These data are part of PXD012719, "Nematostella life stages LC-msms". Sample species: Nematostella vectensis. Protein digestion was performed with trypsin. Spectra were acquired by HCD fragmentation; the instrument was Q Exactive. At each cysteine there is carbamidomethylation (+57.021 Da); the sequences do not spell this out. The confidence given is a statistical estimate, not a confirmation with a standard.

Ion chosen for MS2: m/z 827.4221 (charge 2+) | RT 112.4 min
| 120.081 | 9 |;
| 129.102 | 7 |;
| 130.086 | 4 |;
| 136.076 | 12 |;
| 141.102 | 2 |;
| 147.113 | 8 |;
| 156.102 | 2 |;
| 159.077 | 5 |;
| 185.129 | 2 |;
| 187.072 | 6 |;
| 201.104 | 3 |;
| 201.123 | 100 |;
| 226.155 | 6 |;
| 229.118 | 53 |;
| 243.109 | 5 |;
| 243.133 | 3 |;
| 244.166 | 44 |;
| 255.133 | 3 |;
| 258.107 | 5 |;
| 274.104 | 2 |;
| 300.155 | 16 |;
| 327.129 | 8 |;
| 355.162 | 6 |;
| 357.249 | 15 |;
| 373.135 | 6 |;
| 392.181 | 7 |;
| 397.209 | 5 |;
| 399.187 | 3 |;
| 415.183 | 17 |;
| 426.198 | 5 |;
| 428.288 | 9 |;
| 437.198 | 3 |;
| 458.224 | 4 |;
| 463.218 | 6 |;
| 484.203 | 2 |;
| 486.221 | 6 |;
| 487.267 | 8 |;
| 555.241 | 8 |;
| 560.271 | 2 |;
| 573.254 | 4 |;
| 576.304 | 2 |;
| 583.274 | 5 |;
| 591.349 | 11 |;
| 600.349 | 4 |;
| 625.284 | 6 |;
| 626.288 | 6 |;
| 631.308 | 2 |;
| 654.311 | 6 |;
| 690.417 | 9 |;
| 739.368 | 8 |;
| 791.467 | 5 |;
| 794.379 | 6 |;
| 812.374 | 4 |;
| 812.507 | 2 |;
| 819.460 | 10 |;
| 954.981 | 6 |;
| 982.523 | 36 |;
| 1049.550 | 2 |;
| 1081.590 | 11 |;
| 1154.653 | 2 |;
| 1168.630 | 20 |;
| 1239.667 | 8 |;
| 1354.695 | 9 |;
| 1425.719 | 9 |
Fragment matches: 147.113 [y1], 244.166 [y2], 357.249 [y3], 428.288 [y4], 591.349 [y5], 690.417 [y6], 819.460 [y7], 982.523 [y8], 1081.590 [y9], 1168.630 [y10], 1239.667 [y11], 1354.695 [y12], 1425.719 [y13], 229.118 [b2], 300.155 [b3], 415.183 [b4], 486.221 [b5], 573.254 [b6], 129.102 [y1-18], 130.086 [y1-17], 226.155 [y2-18], 576.304 [y10-17(2+)], 555.241 [b6-18], 654.311 [b7-18], 201.123 [a2], 458.224 [a5], 159.077 [internal AS], 185.129 [internal IA], 187.072 [internal AD], 258.107 [internal ADA], 274.104 [internal DAS], 392.181 [internal VYE], 463.218 [internal EVYA], 136.076 [imm(Y)]
Match: DIADASVYEVYALPK
Est. probability: 99%
Elemental formula: C76H116N16O25; Monoisotopic mass: 1652.8298 Da; Bonds covered: 13 of 14; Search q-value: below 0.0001; From protein: 40S ribosomal protein S26 (NEMVEDRAFT_v1g177484, A7RG86); Taxon: Nematostella vectensis; Measured neutral mass: 1652.830 Da; Order not fixed by the main ion series: D1-I2